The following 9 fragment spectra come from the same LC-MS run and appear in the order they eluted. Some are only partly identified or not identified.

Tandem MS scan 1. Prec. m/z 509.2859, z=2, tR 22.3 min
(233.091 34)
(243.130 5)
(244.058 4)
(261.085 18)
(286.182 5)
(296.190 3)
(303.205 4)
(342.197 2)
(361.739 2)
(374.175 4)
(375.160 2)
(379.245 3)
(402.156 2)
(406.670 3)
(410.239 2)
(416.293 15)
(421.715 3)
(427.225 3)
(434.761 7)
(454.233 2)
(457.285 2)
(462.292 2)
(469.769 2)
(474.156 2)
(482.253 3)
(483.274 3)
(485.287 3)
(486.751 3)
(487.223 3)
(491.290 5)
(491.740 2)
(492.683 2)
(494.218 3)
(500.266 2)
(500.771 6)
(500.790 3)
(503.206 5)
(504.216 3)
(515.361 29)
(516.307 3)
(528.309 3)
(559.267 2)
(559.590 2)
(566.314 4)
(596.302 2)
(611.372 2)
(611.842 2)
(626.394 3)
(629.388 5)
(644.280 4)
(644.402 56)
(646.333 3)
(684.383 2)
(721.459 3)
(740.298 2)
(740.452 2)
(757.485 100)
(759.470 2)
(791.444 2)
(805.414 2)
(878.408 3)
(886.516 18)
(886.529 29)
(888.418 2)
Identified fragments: 416.293 [y3 +LRK], 515.361 [y4 +V], 644.402 [y5 +E], 757.485 [y6 +L], 379.245 [y6++], 886.529 [y7 +E], 261.085 [b2 +ME], 286.182 [y2-NH3], 626.394 [y5-H2O], 740.452 [y6-NH3], 434.761 [y7-H2O++], 427.225 [b7-H2O++], 233.091 [a2], 500.771 [parent-NH3++], 243.130 [internal-EL], 342.197 [internal-LEV]
Peptide call: MELEVLRK
Confidence: probable
PTMs: none
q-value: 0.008

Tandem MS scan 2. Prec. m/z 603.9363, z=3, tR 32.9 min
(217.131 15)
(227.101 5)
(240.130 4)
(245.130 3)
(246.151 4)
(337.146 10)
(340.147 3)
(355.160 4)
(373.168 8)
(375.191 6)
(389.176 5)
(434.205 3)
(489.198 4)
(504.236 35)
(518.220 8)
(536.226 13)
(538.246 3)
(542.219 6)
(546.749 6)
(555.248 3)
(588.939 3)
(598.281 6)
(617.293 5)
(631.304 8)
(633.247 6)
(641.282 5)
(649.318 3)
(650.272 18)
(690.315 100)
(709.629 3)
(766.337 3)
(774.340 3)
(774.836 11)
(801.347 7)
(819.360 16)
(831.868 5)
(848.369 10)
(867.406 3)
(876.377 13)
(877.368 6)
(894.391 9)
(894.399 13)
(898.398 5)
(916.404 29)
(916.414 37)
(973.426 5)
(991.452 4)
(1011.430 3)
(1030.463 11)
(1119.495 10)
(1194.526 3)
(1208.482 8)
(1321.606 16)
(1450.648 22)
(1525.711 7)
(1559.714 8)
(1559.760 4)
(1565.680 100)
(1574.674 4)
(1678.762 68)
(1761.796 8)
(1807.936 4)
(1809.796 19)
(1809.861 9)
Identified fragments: 246.151 [y2 +AR], 375.191 [y3 +E], 504.236 [y4 +E], 690.315 [y5 +W], 819.360 [y6 +E], 916.414 [y7 +P], 1030.463 [y8 +N], 1321.606 [y10 +KY], 1450.648 [y11 +E], 1565.680 [y12 +D], 1678.762 [y13 +L], 245.130 [b2 +ML], 489.198 [b4 +DE], 617.293 [b5 +K], 894.399 [b7 +YN], 991.452 [b8 +P], 337.146 [y5-NH3++], 801.347 [y6-H2O], 898.398 [y7-H2O], 774.340 [y12-H2O++], 774.836 [y12-NH3++], 876.377 [b7-H2O], 877.368 [b7-NH3], 1809.796 [parent], 227.101 [internal-PE], 355.160 [internal-DEK-H2O], 373.168 [internal-DEK], 542.219 [internal-PEWE]
Peptide call: MLDEKYNPEWEEAR
Confidence: confident
PTMs: none
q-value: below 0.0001

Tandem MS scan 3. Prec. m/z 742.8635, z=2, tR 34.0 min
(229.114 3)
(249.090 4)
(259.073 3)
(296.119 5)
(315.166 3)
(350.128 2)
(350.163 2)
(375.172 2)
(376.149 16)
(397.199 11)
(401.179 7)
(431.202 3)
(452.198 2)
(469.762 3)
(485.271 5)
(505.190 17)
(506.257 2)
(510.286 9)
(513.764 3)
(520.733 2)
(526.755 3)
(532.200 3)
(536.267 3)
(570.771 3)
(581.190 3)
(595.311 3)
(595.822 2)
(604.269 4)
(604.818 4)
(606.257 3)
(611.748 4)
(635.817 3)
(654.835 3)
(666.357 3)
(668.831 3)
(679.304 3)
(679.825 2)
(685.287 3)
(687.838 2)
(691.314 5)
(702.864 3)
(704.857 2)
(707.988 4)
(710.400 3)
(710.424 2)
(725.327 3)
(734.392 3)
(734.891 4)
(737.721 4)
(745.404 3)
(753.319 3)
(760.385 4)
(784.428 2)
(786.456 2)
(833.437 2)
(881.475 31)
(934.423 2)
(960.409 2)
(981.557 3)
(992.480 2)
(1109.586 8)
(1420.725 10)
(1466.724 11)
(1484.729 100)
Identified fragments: 397.199 [y3 +YSK], 510.286 [y4 +I], 710.400 [y6 +TV], 881.475 [y8 +GN], 1109.586 [y10 +EV], 604.818 [y11++ +V], 376.149 [b3 +M[Oxidation]EV], 505.190 [b4 +E], 604.269 [b5 +V], 595.822 [y11-H2O++], 259.073 [b2-H2O], 249.090 [a2]
Peptide call: M[Oxidation]EVEVGNTVIYSK
Confidence: confident
PTMs: oxidation on M1
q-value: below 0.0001

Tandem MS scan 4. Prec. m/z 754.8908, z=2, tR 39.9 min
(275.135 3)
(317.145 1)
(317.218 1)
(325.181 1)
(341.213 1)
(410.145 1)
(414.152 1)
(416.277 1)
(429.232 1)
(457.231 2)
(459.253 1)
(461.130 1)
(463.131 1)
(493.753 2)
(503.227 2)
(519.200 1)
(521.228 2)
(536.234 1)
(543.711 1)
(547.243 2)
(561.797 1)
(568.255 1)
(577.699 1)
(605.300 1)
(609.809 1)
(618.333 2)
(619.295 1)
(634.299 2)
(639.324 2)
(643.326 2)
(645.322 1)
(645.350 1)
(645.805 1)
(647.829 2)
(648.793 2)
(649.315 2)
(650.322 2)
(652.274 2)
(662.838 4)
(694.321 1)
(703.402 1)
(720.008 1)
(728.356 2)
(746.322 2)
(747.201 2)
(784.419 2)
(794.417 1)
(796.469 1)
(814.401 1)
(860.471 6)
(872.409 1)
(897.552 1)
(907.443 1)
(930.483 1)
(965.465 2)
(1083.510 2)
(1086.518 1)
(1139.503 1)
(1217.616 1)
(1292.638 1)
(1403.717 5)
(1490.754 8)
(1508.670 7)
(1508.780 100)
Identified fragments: 317.218 [y3 +VAK], 860.471 [y8], 1217.616 [y11 +DEI], 536.234 [b4], 649.315 [b5 +I], 643.326 [y6-NH3], 275.135 [b2-NH3], 519.200 [b4-NH3], 1508.780 [parent]
Peptide call: KYDEISIDEVVAK
Confidence: probable
PTMs: none
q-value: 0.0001

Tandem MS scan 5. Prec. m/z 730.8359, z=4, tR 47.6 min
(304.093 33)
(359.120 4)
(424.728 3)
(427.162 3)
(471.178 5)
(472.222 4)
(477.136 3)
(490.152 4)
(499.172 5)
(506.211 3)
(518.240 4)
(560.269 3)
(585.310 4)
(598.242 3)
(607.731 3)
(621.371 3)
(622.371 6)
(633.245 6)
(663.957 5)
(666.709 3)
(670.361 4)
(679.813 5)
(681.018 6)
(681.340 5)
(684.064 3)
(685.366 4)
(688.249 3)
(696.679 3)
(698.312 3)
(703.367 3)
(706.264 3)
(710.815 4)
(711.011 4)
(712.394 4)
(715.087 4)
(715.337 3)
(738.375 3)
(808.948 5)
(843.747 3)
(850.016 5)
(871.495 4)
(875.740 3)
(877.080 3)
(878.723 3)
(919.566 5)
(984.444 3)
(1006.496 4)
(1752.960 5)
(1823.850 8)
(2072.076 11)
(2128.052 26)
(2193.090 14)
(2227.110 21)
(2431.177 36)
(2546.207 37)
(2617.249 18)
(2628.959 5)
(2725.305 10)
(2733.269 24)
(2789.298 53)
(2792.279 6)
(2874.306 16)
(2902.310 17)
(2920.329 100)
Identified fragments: 871.495 [y7], 621.371 [y10++ +TLR], 1752.960 [y15], 681.018 [y18+++ +GAC[Carbamidomethyl]], 2128.052 [y19 +S], 2227.110 [y20 +V], 2431.177 [y22 +GM[Oxidation]], 2546.207 [y23 +D], 2617.249 [y24 +A], 2789.298 [y26 +GD], 304.093 [b3 +MGD], 490.152 [b5 +AD], 850.016 [b24+++], 670.361 [y11-NH3++], 2725.305 [y26-CH4SO], 2920.329 [parent], 359.120 [internal-GDAD]
Peptide call: MGDADGM[Oxidation]VSGAC[Carbamidomethyl]HSTADTLRPC[Carbamidomethyl]LQILK
Confidence: probable
PTMs: oxidation on M7, carbamidomethylation on C12 and carbamidomethylation on C22
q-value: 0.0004

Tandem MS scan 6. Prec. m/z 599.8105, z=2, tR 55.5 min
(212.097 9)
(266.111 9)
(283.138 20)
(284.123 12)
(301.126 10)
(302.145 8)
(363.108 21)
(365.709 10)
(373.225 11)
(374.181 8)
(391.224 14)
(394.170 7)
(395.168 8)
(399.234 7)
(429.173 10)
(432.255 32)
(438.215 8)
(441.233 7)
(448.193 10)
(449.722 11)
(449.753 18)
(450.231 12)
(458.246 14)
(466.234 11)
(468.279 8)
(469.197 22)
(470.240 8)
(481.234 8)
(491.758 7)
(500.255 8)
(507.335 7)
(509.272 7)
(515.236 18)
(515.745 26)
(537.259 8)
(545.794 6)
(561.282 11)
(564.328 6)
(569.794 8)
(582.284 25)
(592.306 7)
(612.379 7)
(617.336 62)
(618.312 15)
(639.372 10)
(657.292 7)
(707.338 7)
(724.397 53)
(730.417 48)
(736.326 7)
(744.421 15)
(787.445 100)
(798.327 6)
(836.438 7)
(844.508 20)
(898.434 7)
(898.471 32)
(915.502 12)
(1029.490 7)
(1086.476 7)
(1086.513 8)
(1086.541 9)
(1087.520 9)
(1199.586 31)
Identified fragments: 432.255 [y3 +WVK], 617.336 [y5 +AN], 730.417 [y6 +L], 365.709 [y6++], 787.445 [y7 +G], 915.502 [y8 +Q], 458.246 [y8++], 284.123 [b3 +[Gln->pyro-Glu]-QAT], 469.197 [b5 +QG], 582.284 [b6 +L], 898.471 [y8-NH3], 500.255 [y9-NH3++], 266.111 [b3-H2O], 394.170 [b4-H2O]
Peptide call: [Gln->pyro-Glu]-QATQGLANWVK
Confidence: confident
PTMs: cyclisation to pyroglutamate on the N-terminus
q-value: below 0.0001

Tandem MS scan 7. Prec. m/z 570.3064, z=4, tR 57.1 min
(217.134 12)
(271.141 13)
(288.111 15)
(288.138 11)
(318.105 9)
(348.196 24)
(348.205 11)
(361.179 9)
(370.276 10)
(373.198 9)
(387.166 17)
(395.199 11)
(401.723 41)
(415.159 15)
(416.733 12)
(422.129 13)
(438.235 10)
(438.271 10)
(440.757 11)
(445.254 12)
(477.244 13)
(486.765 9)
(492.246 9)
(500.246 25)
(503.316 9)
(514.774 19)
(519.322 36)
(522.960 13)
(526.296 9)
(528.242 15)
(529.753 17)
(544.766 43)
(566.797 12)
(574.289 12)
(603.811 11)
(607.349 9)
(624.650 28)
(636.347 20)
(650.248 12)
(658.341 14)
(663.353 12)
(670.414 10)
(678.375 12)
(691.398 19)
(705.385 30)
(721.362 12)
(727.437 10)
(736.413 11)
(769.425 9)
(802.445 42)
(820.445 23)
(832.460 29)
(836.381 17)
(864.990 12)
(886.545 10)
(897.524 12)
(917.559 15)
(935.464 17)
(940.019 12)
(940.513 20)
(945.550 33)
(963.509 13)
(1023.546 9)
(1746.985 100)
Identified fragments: 519.322 [y4], 705.385 [y6 +AD], 802.445 [y7 +P], 401.723 [y7++], 1746.985 [y17], 370.276 [y3-H2O], 897.524 [y8-H2O], 864.990 [y17-H2O++], 1023.546 [y20-H2O++], 318.105 [internal-GEM], 415.159 [internal-GEMP], 528.242 [internal-PADMI]
Peptide call: LTGEMPLVLHGGTGIPADMIKK
Confidence: possible

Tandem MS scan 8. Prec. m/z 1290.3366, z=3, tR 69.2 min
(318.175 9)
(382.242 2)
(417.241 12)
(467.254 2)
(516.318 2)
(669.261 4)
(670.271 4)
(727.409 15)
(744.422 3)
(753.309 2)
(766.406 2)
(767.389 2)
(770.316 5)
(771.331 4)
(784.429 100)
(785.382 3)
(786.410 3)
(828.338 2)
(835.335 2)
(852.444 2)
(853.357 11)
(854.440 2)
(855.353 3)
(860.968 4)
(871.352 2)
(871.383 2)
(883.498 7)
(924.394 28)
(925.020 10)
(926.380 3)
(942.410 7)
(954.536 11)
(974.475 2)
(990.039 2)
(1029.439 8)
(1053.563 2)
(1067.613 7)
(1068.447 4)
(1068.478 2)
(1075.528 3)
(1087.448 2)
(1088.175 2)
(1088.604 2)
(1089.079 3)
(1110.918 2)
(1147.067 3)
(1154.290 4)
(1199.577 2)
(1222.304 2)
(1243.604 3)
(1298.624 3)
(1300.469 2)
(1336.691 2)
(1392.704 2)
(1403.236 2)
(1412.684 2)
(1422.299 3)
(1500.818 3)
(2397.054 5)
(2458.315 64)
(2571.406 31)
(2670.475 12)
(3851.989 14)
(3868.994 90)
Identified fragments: 318.175 [y3 +NGK], 417.241 [y4 +V], 516.318 [y5 +V], 727.409 [y8 +PGG], 784.429 [y9 +G], 883.498 [y10 +V], 954.536 [y11 +A], 1067.613 [y12 +I], 1088.604 [y22++], 2458.315 [y25 +PGQ], 2571.406 [y26 +L], 2670.475 [y27 +V], 669.261 [b6], 770.316 [b7 +T], 871.383 [b8 +T], 942.410 [b9 +A], 1029.439 [b10 +S], 1298.624 [b13 +GIV], 1075.528 [b21++], 853.357 [b8-H2O], 924.394 [b9-H2O], 1068.447 [b11-H2O], 1243.604 [b24-NH3++], 1392.704 [b27-H2O++], 3868.994 [parent]
Peptide call: [Gln->pyro-Glu]-QVEAEETTASGIVLPGQAQEKPQQAEVIAVGPGGVVNGK
Confidence: probable
PTMs: cyclisation to pyroglutamate on the N-terminus
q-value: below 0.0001

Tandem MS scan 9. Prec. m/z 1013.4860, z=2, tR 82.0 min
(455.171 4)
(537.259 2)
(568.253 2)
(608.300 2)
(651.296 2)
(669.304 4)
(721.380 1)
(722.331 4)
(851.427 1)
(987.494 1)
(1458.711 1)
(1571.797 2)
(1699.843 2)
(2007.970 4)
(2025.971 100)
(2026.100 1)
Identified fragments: 537.259 [y4], 608.300 [y5 +A], 721.380 [y6 +L], 987.494 [y8 +HE], 1458.711 [y13], 1571.797 [y14 +L], 455.171 [b4], 568.253 [b5 +L], 669.304 [b6 +T], 651.296 [b6-H2O], 722.331 [b7-H2O], 2025.971 [parent]
Peptide call: [Gln->pyro-Glu]-QDVELTAADLHELADQFK
Confidence: probable
PTMs: cyclisation to pyroglutamate on the N-terminus
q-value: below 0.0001

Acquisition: The digestion used trypsin.